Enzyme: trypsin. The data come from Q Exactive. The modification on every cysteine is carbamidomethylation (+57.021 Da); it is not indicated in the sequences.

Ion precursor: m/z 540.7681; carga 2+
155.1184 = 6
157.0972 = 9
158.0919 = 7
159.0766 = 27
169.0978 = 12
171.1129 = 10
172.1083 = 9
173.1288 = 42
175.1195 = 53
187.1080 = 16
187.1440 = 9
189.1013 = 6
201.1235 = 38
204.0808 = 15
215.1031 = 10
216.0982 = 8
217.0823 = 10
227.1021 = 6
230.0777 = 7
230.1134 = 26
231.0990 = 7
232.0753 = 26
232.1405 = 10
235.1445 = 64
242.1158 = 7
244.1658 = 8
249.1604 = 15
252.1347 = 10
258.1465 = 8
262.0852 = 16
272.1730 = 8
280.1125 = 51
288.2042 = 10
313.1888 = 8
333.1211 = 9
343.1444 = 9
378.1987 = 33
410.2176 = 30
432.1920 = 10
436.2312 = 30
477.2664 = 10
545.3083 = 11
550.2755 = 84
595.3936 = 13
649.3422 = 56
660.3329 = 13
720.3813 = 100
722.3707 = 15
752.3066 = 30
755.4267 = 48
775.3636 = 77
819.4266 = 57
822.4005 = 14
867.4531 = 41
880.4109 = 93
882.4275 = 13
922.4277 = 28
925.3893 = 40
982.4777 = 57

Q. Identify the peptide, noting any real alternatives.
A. VTCAVNGFGR
Chance of being right: 0.99
Could also be: none in contention

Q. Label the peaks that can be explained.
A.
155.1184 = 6 none
157.0972 = 9 none
158.0919 = 7 y1-NH3+
159.0766 = 27 none
169.0978 = 12 none
171.1129 = 10 none
172.1083 = 9 none
173.1288 = 42 a2+
175.1195 = 53 y1+
187.1080 = 16 none
187.1440 = 9 none
189.1013 = 6 none
201.1235 = 38 b2+
204.0808 = 15 none
215.1031 = 10 none
216.0982 = 8 none
217.0823 = 10 none
227.1021 = 6 none
230.0777 = 7 none
230.1134 = 26 none
231.0990 = 7 none
232.0753 = 26 none
232.1405 = 10 y2+
235.1445 = 64 none
242.1158 = 7 none
244.1658 = 8 none
249.1604 = 15 none
252.1347 = 10 none
258.1465 = 8 none
262.0852 = 16 none
272.1730 = 8 none
280.1125 = 51 none
288.2042 = 10 none
313.1888 = 8 none
333.1211 = 9 internal TCA
343.1444 = 9 b3-H2O+
378.1987 = 33 none
410.2176 = 30 none
432.1920 = 10 b4+
436.2312 = 30 y4+
477.2664 = 10 none
545.3083 = 11 none
550.2755 = 84 y5+
595.3936 = 13 none
649.3422 = 56 y6+
660.3329 = 13 none
720.3813 = 100 y7+
722.3707 = 15 none
752.3066 = 30 none
755.4267 = 48 none
775.3636 = 77 none
819.4266 = 57 none
822.4005 = 14 none
867.4531 = 41 none
880.4109 = 93 y8+
882.4275 = 13 none
922.4277 = 28 none
925.3893 = 40 none
982.4777 = 57 none
Another precursor seems to contribute: CFDDEQIR, 2+, precursor 541.73. Ions: 288.2042 is y2+, 545.3083 is y4+, 660.3329 is y5+, 775.3636 is y6+, 922.4277 is y7+